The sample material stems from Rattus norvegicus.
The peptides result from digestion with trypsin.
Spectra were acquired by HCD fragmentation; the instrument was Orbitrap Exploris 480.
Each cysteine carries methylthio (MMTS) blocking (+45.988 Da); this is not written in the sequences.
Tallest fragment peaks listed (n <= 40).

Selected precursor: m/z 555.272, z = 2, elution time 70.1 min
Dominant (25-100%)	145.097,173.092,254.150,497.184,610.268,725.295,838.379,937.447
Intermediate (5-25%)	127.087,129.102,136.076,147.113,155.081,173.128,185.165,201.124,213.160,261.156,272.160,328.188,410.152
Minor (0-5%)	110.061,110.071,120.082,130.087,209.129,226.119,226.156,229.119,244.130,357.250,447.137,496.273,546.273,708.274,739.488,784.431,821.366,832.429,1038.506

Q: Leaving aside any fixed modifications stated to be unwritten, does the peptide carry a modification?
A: The answer is no.

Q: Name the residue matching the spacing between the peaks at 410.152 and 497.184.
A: Difference 87.032, in line with serine (S) (residue mass 87.032).

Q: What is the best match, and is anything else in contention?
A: {"ATVLDLSCNK": "very high, 99%"}

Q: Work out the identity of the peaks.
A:
m/z 838.379: y7
m/z 725.295: y6
m/z 254.150: b3-H2O
m/z 937.447: y8
m/z 173.092: b2
m/z 145.097: a2
m/z 610.268: y5
m/z 497.184: y4
m/z 185.165: internal-VL-CO
m/z 173.128: internal-TV-CO
m/z 155.081: b2-H2O
m/z 129.102: y1-H2O
m/z 410.152: y3
m/z 261.156: y2
m/z 201.124: internal-TV
m/z 272.160: b3
m/z 213.160: internal-VL
m/z 147.113: y1
m/z 328.188: internal-VLD
m/z 244.130: y2-NH3
m/z 229.119: internal-LD
m/z 708.274: y6-NH3
m/z 130.087: y1-NH3

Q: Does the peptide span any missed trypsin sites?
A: Missed cleavages: none.

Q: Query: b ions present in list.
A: b2 and b3.

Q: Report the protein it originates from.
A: Leucine-rich repeat-containing protein 59 (Lrrc59, Q5RJR8), residues 41 to 50.

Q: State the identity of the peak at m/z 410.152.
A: At m/z 410.152 the ion is y3, which denotes the last 3 residues (CNK), charge 1+.